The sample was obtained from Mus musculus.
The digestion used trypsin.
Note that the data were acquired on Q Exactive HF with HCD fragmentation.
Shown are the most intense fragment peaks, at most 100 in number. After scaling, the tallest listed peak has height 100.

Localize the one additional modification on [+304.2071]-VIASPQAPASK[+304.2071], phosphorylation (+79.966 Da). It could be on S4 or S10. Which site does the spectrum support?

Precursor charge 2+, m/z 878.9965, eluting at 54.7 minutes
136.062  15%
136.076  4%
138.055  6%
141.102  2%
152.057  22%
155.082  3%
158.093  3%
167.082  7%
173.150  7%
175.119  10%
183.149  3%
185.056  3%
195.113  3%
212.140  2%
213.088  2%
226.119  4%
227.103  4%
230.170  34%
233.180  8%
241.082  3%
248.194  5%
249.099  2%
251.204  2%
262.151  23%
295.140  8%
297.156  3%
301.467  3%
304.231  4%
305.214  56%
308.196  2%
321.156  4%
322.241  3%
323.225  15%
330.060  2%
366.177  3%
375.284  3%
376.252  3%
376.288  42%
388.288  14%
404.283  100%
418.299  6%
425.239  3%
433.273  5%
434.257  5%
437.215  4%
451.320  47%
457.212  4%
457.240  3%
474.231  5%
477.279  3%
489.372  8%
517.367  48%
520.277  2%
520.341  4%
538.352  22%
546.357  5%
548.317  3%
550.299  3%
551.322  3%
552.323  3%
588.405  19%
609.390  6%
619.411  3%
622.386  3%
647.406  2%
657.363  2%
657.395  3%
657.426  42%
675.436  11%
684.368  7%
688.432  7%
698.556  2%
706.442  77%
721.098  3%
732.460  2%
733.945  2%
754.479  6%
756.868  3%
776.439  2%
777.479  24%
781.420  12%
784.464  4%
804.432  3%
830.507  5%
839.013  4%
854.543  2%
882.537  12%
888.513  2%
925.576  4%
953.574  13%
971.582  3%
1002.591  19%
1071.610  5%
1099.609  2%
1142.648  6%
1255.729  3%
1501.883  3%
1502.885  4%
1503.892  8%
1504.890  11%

A fit to y2 at 538.352, y4 at 706.442 and y5 at 777.479 is obtained with S4 and not with S10. It is on S4, making the peptide [+304.2071]-VIAS[+79.9663]PQAPASK[+304.2071].

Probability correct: 99%
Fragment matches: b1 (404.28); y4 (706.44); tag ion (305.21); b2 (517.37); y1 (451.32); b4-H3PO4 (657.43); a1 (376.29); y5 (777.48); y2 (538.35); y7 (1002.59); b3 (588.41); b7-H3PO4 (953.57); b6-H3PO4 (882.54); a2 (489.37); y4-H2O (688.43); y9-H3PO4 (1142.65); y3 (609.39); b5-H3PO4 (754.48); y8-H3PO4 (1071.61); internal PQ (226.12); y2-H2O (520.34); y10-H3PO4 (1255.73); internal PQA (297.16); y6-NH3 (888.51)